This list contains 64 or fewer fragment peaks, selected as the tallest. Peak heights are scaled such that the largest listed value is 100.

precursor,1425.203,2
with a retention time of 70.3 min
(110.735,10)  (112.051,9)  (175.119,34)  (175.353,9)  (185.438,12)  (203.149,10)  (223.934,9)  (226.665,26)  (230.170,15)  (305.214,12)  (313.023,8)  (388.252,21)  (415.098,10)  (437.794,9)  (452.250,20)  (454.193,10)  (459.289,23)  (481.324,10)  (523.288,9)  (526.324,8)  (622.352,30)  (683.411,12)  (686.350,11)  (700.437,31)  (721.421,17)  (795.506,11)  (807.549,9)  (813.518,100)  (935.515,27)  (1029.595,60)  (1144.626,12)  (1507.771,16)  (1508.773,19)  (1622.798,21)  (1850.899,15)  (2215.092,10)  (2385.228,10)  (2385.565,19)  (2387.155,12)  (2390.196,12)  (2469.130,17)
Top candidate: (tmtpro)-M(ox)AYVVDLDDEYADTDIPTTLIR (confident, 99%)
Modified residues: a TMTpro tag on the N-terminus and oxidation on M1; Explained intensity: 66%; Cleavages seen: 11 of 21; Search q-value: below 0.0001; Measured neutral mass: 2848.391 Da
Peak identities:
175.119 y1
305.214 whole tag
452.250 b1
459.289 b2-64
523.288 b2
526.324 internal-PTTLI
622.352 b3-64
683.411 y6-17
686.350 b3
700.437 y6
721.421 b4-64
795.506 y7-18
813.518 y7
935.515 b6-64
1029.595 y9
1144.626 y10
1507.771 y13
1508.773 y13 M+1
1622.798 y14
1850.899 y16

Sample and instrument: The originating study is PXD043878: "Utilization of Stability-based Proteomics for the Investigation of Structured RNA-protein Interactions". Sample: Homo sapiens. Sample details: strain: LNCaP; material: nuclear lysate. Digest: trypsin. Fragmentation was carried out by HCD, with Orbitrap Exploris 480 as the instrument.